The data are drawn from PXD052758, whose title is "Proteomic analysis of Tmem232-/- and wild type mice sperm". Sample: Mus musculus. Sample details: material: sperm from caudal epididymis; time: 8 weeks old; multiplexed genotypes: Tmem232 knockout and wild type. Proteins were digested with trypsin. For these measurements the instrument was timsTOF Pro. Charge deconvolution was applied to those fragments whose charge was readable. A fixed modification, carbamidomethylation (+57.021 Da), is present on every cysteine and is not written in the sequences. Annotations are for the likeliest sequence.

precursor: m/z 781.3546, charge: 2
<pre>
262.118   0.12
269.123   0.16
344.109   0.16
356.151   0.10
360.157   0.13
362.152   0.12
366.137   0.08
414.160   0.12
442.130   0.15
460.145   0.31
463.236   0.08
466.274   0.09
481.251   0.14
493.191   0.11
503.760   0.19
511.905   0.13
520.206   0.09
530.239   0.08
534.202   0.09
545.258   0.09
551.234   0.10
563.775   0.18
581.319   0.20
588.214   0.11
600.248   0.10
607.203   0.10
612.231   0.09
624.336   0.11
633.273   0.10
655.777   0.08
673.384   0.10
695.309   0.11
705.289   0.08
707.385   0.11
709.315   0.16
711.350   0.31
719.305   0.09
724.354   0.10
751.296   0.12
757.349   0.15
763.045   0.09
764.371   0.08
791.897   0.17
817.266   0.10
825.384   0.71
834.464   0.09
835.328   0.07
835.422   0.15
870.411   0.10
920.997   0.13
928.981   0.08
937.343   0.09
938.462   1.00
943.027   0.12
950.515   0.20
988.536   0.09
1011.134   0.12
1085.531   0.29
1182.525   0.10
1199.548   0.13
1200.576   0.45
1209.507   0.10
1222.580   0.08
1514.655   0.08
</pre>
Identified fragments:
- 825.384: y7+
- 938.462: y8+
- 1085.531: y9+
- 709.315: y12++
- 460.145: b5-NH3+
- 719.305: b7-H2O+
- 835.328: b8-NH3+
- 360.157: internal IDM
Suggested sequence: SGSMNFIDMVEGFK (confidence 0.90)
PTMs: none
Calculated mass: 1560.6953 Da
Explained intensity: 29%
Bonds covered: 4 of 13
Source protein: Cation channel sperm-associated protein 3 (Catsper3, Q80W99)
Position in protein: 314-327
Organism: Mus musculus